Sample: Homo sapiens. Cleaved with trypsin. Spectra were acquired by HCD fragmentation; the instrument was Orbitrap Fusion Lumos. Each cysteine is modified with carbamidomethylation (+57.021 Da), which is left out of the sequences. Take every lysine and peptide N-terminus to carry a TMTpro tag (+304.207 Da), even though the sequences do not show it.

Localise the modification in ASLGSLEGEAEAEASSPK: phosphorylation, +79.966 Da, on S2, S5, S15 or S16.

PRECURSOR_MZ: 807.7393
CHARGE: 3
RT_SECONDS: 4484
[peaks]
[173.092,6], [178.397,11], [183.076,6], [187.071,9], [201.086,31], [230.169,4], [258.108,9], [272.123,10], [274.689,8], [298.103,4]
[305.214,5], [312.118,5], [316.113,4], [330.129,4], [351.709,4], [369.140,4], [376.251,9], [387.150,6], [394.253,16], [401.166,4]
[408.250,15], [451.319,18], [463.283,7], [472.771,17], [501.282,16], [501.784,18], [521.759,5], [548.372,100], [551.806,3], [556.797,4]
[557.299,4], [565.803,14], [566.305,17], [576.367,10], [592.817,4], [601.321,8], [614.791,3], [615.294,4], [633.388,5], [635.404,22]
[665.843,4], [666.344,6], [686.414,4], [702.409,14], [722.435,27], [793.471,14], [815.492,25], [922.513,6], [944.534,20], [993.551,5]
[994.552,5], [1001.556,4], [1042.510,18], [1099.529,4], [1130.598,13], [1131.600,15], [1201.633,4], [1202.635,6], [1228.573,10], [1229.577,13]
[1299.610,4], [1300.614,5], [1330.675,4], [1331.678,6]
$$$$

site: S5 | peptide: ASLGS(ph)LEGEAEAEASSPK. Compatible with b2 at 463.283, b3 at 576.367 and b4 at 633.388: S5. Not compatible: S2. With the modification on S5 there is a fit to y4 at 722.435, y5 at 793.471 and b7 at 1042.510; with it on S15 there is not. S5, not S16, is consistent with y3 at 635.404, y4 at 722.435 and b7 at 1042.510.

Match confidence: 99%
Matched peaks: 451.319: y1 | 548.372: y2 | 274.689: y2²⁺ | 635.404: y3 | 722.435: y4 | 793.471: y5 | 922.513: y6 | 993.551: y7 | 376.251: b1 | 463.283: b2 | 576.367: b3 | 633.388: b4 | 1042.510: b7 | 1099.529: b8 | 1228.573: b9 | 1299.610: b10 | 702.409: b5-H3PO4 | 815.492: b6-H3PO4 | 944.534: b7-H3PO4 | 1001.556: b8-H3PO4 | 1130.598: b9-H3PO4 | 1201.633: b10-H3PO4 | 1330.675: b11-H3PO4 | 173.092: EA-CO internal | 183.076: EA-H2O internal | 187.071: EG internal | 201.086: EA internal | 258.108: GEA internal | 272.123: AEA internal | 298.103: EGE-H2O internal | 312.118: EAE-H2O internal | 316.113: EGE internal | 330.129: EAE internal | 387.150: EGEA internal | 401.166: EAEA internal | 305.214: tag ion | 994.552: y7 13C | 1131.600: b9-H3PO4 13C | 1229.577: b9 13C | 1300.614: b10 13C | 1331.678: b11-H3PO4 13C